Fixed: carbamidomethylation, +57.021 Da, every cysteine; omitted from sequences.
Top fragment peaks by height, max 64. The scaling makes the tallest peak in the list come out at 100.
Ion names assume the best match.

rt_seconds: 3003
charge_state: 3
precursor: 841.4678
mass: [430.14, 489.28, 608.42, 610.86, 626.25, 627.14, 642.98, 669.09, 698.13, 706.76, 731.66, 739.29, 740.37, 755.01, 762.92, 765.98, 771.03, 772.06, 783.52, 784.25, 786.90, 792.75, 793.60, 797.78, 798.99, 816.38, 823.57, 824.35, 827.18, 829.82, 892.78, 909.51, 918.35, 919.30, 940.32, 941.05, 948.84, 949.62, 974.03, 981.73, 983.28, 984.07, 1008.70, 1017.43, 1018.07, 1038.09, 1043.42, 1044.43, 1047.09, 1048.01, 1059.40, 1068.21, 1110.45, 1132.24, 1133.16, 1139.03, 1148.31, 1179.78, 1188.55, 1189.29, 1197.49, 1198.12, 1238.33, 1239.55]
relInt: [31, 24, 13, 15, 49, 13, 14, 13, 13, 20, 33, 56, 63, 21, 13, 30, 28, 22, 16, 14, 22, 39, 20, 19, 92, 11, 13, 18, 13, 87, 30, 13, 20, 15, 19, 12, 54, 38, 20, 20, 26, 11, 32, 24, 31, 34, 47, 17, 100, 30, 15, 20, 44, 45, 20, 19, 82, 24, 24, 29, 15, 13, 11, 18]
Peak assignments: y4 (489.28), y5 (626.25), y6 (739.29), y9 (1110.45), y12^2 (740.37), y13^2 (797.78), y15^2 (918.35), y17^2 (1047.09), y19^2 (1148.31), y20^2 (1197.49), y20^3 (798.99), b4 (430.14), b9 (1043.42), b11^2 (642.98), b12^2 (706.76), b15^2 (892.78), b16^2 (948.84), b17^2 (1017.43), b18^2 (1068.21), b19^2 (1132.24), b20^2 or y20-H2O^2 (1188.55), y5 M+1 (627.14), b9 M+1 (1044.43)
Sequences that fit:
1. KVSDKEKIDQLQEELLHTQLK | 0.99
PTMs: none; Formula: C110H188N30O37; Calculated mass: 2521.3752 Da; Error: +2.5 ppm; Bonds covered: 13 of 20; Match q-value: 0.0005; Protein's organism: Homo sapiens; Neutral mass: 2521.382 Da

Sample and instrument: The sample was prepared from Homo sapiens. The sample: material: cultured cells; health: colorectal cancer; mixed cell lines: SW480 (non-metastatic) and SW620 (metastatic). The digest was prepared with trypsin. Note that the instrument was LTQ Orbitrap Velos. MS2 resolution: low (0.5 m/z tolerance).